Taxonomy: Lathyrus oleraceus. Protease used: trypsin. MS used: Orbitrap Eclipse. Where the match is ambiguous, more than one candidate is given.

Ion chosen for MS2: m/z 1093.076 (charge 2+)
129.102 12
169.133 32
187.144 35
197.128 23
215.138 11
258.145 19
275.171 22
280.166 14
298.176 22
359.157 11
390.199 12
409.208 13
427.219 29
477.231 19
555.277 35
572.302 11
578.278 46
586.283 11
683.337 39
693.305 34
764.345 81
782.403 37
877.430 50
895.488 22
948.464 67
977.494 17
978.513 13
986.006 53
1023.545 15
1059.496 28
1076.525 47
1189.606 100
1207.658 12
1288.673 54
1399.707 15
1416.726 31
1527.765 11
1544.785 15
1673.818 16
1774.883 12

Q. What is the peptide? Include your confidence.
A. TIPVTEQQVLQAIADTSDQK [confident]

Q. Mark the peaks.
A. {"129.102": "y1-H2O", "187.144": "a2", "197.128": "b2-H2O", "215.138": "b2", "258.145": "y2-NH3", "275.171": "y2", "280.166": "int(PVT-H2O)", "298.176": "int(PVT)", "359.157": "int(TEQ)", "390.199": "y3", "427.219": "int(PVTE)", "477.231": "y4", "555.277": "int(PVTEQ)", "578.278": "y5", "683.337": "int(PVTEQQ)", "693.305": "y6", "764.345": "y7", "877.430": "y8", "948.464": "y9", "977.494": "y18-NH3 2+", "986.006": "y18 2+", "1059.496": "y10-NH3", "1076.525": "y10", "1189.606": "y11", "1288.673": "y12", "1399.707": "y13-NH3", "1416.726": "y13", "1527.765": "y14-NH3", "1544.785": "y14", "1774.883": "y16"}

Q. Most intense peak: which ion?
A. At m/z 1189.606: y11, corresponding to the last 11 residues (LQAIADTSDQK), charge 1+.